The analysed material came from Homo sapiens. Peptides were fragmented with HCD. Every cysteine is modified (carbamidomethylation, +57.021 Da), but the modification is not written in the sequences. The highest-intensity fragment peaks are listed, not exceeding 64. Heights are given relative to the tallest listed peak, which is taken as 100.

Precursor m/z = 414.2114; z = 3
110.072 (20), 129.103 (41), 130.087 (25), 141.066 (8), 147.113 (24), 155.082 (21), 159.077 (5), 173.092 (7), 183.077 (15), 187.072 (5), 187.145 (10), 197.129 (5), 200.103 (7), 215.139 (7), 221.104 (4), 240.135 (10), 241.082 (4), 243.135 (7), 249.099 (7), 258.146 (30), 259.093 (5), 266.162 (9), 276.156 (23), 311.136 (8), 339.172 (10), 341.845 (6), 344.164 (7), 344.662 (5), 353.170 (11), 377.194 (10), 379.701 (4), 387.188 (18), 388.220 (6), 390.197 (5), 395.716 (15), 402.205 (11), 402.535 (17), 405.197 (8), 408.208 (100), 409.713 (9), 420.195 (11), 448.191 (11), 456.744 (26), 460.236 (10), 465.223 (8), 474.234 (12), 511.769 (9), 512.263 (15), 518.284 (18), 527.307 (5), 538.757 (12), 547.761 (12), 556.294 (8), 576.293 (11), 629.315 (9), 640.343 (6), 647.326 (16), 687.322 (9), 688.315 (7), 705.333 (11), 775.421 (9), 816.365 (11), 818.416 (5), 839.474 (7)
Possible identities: {"EAQHKELEEK": "99%"}
Mods: none
Calculated mass: 1239.6095 Da
Mass error: +2.3 ppm
From protein: Septin-7 (SEPTIN7, Q16181)
Residues: 391-400
Species: Homo sapiens
Precursor neutral mass: 1239.612 Da
Order not shown by the fragments: A2-Q3
Annotation:
m/z 408.208: precursor-H2O+++
m/z 129.103: y1-H2O
m/z 258.146: y2-H2O
m/z 456.744: y7++
m/z 130.087: y1-NH3
m/z 147.113: y1
m/z 276.156: y2
m/z 110.072: immonium H
m/z 387.188: y3-H2O
m/z 518.284: y4
m/z 647.326: y5
m/z 512.263: y8-NH3++
m/z 183.077: b2-H2O
m/z 474.234: b8-H2O++
m/z 538.757: b9-H2O++
m/z 547.761: b9++
m/z 353.170: b6-H2O++
m/z 705.333: b6-H2O
m/z 448.191: b4-H2O
m/z 576.293: b5-H2O
m/z 511.769: y8-H2O++
m/z 266.162: int HK
m/z 775.421: y6
m/z 629.315: y5-H2O
m/z 409.713: b7-H2O++
m/z 556.294: y9++
m/z 311.136: b3-H2O
m/z 405.197: y3
m/z 173.092: a2
m/z 215.139: int EL-CO
m/z 200.103: int AQ
m/z 243.135: int EL
m/z 259.093: int EE
m/z 818.416: b7-H2O
m/z 241.082: int EE-H2O
m/z 379.701: y6-NH3++